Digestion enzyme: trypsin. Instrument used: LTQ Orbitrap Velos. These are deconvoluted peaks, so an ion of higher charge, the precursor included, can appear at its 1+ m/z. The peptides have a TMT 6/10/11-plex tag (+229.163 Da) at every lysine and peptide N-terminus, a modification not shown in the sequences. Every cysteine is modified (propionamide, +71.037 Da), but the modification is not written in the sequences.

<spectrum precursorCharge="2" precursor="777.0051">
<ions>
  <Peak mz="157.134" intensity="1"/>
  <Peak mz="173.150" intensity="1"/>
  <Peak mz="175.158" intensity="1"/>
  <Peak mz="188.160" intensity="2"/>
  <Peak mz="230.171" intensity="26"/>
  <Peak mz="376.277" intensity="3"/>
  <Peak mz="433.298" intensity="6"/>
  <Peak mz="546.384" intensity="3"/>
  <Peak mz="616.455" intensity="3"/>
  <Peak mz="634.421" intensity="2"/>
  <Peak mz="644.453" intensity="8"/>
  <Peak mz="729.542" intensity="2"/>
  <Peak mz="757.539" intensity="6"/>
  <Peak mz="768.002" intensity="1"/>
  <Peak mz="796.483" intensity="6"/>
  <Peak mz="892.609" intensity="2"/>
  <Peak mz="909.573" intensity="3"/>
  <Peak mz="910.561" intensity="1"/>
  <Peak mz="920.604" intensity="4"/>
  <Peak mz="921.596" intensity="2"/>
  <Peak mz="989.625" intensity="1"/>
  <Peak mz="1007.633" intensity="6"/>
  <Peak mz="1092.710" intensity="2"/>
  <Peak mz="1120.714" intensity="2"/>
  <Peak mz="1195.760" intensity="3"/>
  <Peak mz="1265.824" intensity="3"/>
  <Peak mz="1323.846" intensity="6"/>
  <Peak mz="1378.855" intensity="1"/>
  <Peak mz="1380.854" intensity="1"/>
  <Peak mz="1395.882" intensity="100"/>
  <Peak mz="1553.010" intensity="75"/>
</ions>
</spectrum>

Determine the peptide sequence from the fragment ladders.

With a charge of 2+, the precursor at m/z 777.0051 amounts to 1551.996 Da as a neutral molecule.

y series, read from the C-terminus, starting from water plus a proton (19.018):
y1 376.277: +357.259 = K(+229.16)
y2 433.298: +57.021 = G
y3 546.384: +113.086 = L/I
y5 796.483: +250.099 = a mass that would fit S + Y
y6 909.573: +113.090 = L/I
Subtract the last y ion from the whole peptide (MH+): 643.43 = a mass that would fit G + K(+229.16), after taking off the terminal +229.16

From a start of one proton (1.007), the b ions read from the N-terminal end:
b2 644.453: +643.446 = a mass that would fit G + K(+229.16), after taking off the terminal +229.16
b3 757.539: +113.086 = L/I
b4 920.604: +163.065 = Y
b5 1007.633: +87.029 = S
b6 1120.714: +113.081 = L/I
Delta mass, final b ion to full peptide (MH+ minus water): 414.28 = a mass that would fit G + K(+229.16)

These singly charged ions give only part of the sequence: (643.446 Da)LYSLGK. Any L could be I.

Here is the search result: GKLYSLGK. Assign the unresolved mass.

- (+229.16)-GK(+229.16): calculated 643.442, observed 643.446
The peptide's calculated mass is 1551.996 Da.

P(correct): 0.99
Peak identities: 230.171 is cleaved tag, 376.277 is y1, 433.298 is y2, 546.384 is y3, 616.455 is a2, 644.453 is b2, 729.542 is a3, 757.539 is b3, 768.002 is precursor-H2O(2+), 796.483 is y5, 892.609 is a4, 909.573 is y6, 920.604 is b4, 989.625 is b5-H2O, 1007.633 is b5, 1120.714 is b6, 1553.010 is precursor